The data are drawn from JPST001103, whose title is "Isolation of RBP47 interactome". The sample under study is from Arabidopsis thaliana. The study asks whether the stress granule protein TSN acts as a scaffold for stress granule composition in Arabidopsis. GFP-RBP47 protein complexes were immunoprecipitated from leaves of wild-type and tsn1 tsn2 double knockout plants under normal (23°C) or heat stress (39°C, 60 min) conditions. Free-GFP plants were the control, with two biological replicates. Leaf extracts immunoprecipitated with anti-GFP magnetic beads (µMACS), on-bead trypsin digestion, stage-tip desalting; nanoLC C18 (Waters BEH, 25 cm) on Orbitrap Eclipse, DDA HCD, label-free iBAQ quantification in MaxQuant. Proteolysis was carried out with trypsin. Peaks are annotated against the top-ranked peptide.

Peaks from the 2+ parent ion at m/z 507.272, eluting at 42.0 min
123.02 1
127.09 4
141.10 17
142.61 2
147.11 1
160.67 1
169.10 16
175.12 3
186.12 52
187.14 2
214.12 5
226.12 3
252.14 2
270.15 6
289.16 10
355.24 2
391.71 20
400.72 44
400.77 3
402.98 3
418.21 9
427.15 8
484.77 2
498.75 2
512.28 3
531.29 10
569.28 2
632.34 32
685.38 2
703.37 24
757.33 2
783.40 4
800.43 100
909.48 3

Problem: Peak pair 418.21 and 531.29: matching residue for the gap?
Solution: They sit 113.08 apart, and that matches leucine or isoleucine (L/I) (residue mass 113.08).

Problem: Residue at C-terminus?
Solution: R, that is, arginine.

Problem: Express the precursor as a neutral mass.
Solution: Applying (m/z − 1.00728) × 2 yields 1012.529 Da.

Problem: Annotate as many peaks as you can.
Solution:
141.10: internal PA-CO
169.10: internal PA
175.12: y1
186.12: a2
214.12: b2
252.14: internal PAT-H2O
270.15: internal PAT
289.16: y3
391.71: y8-H2O^2+
400.72: y8^2+
418.21: y4
498.75: parent-NH3^2+
531.29: y5
632.34: y6
703.37: y7
783.40: y8-NH3
800.43: y8

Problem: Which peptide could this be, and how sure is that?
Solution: NVPATIEGGR
Reliability: near certain

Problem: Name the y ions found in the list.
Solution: y1, y3, y4, y5, y6, y7 and y8.

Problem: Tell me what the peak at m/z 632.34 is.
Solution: The ion y6 accounts for m/z 632.34: the last 6 residues (TIEGGR), charge 1+.

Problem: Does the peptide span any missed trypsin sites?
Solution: None present.

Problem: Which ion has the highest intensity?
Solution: The peak at m/z 800.43 belongs to y8, i.e. the last 8 residues (PATIEGGR), charge 1+.